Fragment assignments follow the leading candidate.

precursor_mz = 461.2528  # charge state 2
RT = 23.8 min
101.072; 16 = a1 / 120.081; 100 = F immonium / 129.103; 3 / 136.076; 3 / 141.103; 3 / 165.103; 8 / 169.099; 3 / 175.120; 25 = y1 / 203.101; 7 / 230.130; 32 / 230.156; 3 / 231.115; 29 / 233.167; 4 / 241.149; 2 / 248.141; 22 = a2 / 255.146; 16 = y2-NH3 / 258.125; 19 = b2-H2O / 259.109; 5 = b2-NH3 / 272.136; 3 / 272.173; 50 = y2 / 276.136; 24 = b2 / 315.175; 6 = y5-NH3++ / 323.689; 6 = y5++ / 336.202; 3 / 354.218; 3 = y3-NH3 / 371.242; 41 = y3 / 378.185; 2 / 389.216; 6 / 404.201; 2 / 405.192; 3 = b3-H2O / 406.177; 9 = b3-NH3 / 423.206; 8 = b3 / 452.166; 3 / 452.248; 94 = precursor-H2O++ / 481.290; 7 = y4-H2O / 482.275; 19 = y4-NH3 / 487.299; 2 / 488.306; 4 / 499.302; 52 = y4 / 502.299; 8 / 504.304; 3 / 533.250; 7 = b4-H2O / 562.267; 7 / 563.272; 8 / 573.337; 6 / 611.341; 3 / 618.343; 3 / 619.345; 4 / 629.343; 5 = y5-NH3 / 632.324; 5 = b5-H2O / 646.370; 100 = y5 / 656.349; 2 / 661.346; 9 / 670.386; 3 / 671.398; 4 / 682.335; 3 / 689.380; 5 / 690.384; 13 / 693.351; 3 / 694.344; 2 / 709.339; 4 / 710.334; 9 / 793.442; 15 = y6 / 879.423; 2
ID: QFFQVPR (confidence 0.99)
PTMs: none
Intensity explained: 75%
Protein: Penicillin binding protein transpeptidase domain (DEACI_0086, A0A8S0WKL6)
Protein positions: 112-118
Organism: Acididesulfobacillus acetoxydans
Observed mass: 920.491 Da
Probable second peptide in the scan: FREEFPAIVDR, charge 3, m/z 460.24; its peaks: 389.216 is y3; 502.299 is y4; 562.267 is b4; 573.337 is y5; 709.339 is b5

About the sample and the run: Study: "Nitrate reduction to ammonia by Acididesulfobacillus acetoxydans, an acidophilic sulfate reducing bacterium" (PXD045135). Sampled organism(s): Acididesulfobacillus acetoxydans. The sample: strain: DSM 29876; material: cells; medium: anoxic basal medium with glycerol and yeast extract; time: mid-exponential phase; treatment: nitrate as electron acceptor (20 mM nitrate). The digestion used trypsin. Fragmentation was carried out by HCD, with Orbitrap Exploris 480 as the instrument.